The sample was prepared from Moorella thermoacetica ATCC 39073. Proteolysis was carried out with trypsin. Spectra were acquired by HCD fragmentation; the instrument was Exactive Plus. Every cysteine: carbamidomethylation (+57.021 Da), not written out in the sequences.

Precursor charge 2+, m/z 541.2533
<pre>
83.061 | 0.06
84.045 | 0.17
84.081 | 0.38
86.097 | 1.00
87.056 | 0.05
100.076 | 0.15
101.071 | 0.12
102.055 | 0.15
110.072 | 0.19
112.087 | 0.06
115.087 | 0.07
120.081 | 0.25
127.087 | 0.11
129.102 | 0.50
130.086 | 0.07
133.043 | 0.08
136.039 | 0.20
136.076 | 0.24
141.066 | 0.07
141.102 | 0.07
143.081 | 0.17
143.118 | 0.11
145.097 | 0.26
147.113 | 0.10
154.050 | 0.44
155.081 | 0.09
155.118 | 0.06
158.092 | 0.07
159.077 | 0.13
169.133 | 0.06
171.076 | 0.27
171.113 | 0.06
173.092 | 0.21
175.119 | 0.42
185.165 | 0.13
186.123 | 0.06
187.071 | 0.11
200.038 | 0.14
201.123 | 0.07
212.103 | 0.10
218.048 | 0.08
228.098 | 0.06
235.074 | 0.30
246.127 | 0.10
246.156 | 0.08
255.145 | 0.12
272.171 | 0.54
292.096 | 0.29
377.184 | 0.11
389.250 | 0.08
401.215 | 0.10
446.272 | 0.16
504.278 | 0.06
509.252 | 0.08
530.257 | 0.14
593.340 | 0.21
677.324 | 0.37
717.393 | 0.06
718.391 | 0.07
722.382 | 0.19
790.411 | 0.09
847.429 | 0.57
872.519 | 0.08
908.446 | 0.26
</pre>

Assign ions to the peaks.
86.097 → Imm-L/I
847.429 → y7
272.171 → y2
175.119 → y1
677.324 → y5
235.074 → b2
292.096 → b3
171.076 → b2-CH4SO
120.081 → Imm-F
84.045 → Imm-E-H2O
102.055 → Imm-E
530.257 → y4
255.145 → y2-NH3
401.215 → y3
790.411 → y6
509.252 → p-CH4SO++
158.092 → y1-NH3
228.098 → b3-CH4SO
112.087 → Imm-R-NH3

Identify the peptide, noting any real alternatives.
1. SM[+15.9949]GLFEEPR	0.99